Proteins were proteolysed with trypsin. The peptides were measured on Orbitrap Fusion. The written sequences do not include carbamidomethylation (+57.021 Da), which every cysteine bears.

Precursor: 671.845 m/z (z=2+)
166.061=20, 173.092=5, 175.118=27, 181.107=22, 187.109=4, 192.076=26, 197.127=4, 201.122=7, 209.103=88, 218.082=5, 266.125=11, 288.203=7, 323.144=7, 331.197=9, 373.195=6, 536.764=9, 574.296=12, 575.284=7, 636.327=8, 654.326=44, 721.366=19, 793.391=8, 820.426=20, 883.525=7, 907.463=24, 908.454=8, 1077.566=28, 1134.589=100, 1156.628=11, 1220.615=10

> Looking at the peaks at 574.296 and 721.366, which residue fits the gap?
Gap: 147.070 | Match: phenylalanine (F) | Residue mass: 147.068

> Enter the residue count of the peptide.
It has 14 residues.

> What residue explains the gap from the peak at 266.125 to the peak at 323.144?
The difference is 57.019, which corresponds to glycine (G), residue mass 57.021.

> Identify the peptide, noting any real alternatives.
AHGGLSVFGGVGER [0.99]

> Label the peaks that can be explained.
175.118 y1, 181.107 a2, 187.109 internal SV, 201.122 internal LS, 209.103 b2, 266.125 b3, 323.144 b4, 574.296 y6, 636.327 y13^2, 721.366 y7, 820.426 y8, 907.463 y9, 1077.566 y11, 1134.589 y12

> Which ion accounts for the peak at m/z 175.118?
m/z 175.118 represents y1, namely the last residue (R), charge 1+.

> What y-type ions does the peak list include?
y1, y6, y7, y8, y9, y11, y12 and y13.

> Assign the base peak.
The annotation at m/z 1134.589 is y12, which stands for the last 12 residues (GGLSVFGGVGER), charge 1+.